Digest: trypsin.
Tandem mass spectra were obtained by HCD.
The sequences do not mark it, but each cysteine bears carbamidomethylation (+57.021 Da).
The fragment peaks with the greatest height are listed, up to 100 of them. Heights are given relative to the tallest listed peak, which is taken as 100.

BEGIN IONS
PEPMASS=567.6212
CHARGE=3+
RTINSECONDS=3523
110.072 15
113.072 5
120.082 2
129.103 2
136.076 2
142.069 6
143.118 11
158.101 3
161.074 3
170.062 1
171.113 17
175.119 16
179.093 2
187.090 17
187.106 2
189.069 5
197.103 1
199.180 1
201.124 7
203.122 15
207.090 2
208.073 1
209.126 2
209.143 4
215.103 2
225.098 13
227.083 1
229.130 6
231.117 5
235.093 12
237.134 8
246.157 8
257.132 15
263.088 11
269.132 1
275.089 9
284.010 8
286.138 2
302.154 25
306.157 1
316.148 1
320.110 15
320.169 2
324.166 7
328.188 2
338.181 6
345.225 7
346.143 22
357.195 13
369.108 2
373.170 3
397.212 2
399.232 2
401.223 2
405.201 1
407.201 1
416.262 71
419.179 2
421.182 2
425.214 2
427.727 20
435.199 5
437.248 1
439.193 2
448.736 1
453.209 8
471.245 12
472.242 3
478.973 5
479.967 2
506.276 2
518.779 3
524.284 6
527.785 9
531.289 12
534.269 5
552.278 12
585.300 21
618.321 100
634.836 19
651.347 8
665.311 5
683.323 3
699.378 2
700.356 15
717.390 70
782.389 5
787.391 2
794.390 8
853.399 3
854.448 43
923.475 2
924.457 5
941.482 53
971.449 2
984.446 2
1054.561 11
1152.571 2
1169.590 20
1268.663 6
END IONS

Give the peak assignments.
110.072 -> imm. H, 143.118 -> a2, 161.074 -> int. GM-CO, 171.113 -> b2, 175.119 -> y1, 187.106 -> int. VS, 189.069 -> int. GM, 197.103 -> int. SH-CO, 201.124 -> int. LS, 203.122 -> int. MV-CO, 207.090 -> int. SH-H2O, 215.103 -> int. VD, 225.098 -> int. SH, 229.130 -> y2-NH3, 231.117 -> int. MV, 235.093 -> int. MM-CO, 237.134 -> int. HV, 246.157 -> y2, 263.088 -> int. MM, 286.138 -> int. DAV, 302.154 -> b3, 306.157 -> int. SHV-H2O, 316.148 -> int. DLS, 320.110 -> int. GMM, 320.169 -> int. LSH-H2O, 324.166 -> int. SHV, 328.188 -> int. VDL, 338.181 -> int. LSH, 345.225 -> y3, 346.143 -> int. MVD, 373.170 -> int. VSDA, 399.232 -> y4-NH3, 416.262 -> y4, 419.179 -> int. GMMV, 427.727 -> y8++, 437.248 -> int. LSHV, 439.193 -> int. HVSD, 453.209 -> int. DLSH, 471.245 -> y9++, 518.779 -> y10-H2O++, 527.785 -> y10++, 531.289 -> y5, 585.300 -> y11++, 618.321 -> y6, 634.836 -> y12++, 699.378 -> y7-H2O, 700.356 -> y13++, 717.390 -> y7, 794.390 -> y15++, 854.448 -> y8, 923.475 -> y9-H2O, 924.457 -> y9-NH3, 941.482 -> y9, 1054.561 -> y10, 1169.590 -> y11, 1268.663 -> y12

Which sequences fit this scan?
LGMMVDLSHVSDAVAR
Match confidence: 99%